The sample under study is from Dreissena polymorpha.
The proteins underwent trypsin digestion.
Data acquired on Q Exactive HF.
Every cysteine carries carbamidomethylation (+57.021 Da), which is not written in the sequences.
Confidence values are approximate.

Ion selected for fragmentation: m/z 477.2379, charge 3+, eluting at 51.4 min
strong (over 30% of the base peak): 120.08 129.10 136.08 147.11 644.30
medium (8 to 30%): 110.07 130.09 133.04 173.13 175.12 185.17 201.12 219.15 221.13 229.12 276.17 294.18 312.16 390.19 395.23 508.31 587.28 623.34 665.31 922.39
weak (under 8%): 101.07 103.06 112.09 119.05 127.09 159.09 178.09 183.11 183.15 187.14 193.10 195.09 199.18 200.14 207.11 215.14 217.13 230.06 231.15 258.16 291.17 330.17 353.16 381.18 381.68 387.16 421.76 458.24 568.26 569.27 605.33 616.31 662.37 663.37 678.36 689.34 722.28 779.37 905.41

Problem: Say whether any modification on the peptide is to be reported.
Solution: None.

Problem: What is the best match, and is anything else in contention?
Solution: SLRDDGYDLTFK - 99%

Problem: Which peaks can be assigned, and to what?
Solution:
mz,ion
112.09,imm(R-NH3)
120.08,imm(F)
129.10,y1-H2O
130.09,y1-NH3
136.08,imm(Y)
147.11,y1
173.13,a2
183.11,b2-H2O
187.14,internal LT-CO
201.12,b2
215.14,internal LT
229.12,internal DL
276.17,y2-H2O
294.18,y2
312.16,internal DLT-H2O
330.17,internal DLT
387.16,internal RDD
395.23,y3
508.31,y4
569.27,b5-H2O
587.28,b5
605.33,y5-H2O
616.31,a6
623.34,y5
644.30,b6
922.39,b8

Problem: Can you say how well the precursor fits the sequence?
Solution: Theoretical m/z 477.2368; mass error +2.3 ppm.

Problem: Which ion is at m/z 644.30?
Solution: m/z 644.30 corresponds to b6, i.e. the first 6 residues (SLRDDG), charge 1+.

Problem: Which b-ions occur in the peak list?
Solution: b2, b5, b6 and b8.

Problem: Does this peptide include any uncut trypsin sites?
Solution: Missed after R3; count 1.